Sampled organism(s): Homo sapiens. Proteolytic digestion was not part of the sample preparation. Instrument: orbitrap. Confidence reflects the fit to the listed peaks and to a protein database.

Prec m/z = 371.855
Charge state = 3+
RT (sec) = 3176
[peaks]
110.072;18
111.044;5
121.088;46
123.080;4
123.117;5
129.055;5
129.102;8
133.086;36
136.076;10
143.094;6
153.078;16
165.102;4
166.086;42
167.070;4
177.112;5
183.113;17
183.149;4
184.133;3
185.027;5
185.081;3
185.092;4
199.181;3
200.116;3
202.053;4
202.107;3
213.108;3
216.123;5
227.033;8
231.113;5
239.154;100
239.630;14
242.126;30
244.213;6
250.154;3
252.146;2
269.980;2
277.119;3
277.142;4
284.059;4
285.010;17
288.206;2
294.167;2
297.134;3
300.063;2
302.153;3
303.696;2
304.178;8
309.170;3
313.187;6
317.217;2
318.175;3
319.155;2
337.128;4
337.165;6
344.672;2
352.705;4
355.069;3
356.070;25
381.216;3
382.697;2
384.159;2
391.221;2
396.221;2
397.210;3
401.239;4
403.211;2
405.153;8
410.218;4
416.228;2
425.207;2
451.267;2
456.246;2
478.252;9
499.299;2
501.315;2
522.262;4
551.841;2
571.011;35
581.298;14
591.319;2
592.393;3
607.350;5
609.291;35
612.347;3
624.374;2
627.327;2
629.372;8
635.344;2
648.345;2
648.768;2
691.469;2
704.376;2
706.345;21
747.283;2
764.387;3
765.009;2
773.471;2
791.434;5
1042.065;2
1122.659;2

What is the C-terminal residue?
It is phenylalanine (F).

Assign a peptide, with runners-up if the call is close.
SPHRMPLEF, probability 0.99

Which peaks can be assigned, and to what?
* 110.072 = imm. H
* 166.086 = y(1)
* 185.092 = b(2)
* 231.113 = b(4)-NH3²⁺
* 239.630 = b(4)²⁺
* 277.119 = y(2)-H2O
* 344.672 = b(6)-H2O²⁺
* 391.221 = PHR internal
* 410.218 = b(7)²⁺
* 425.207 = HRM internal
* 478.252 = b(4)
* 522.262 = PHRM internal
* 581.298 = a(5)
* 609.291 = b(5)
* 706.345 = b(6)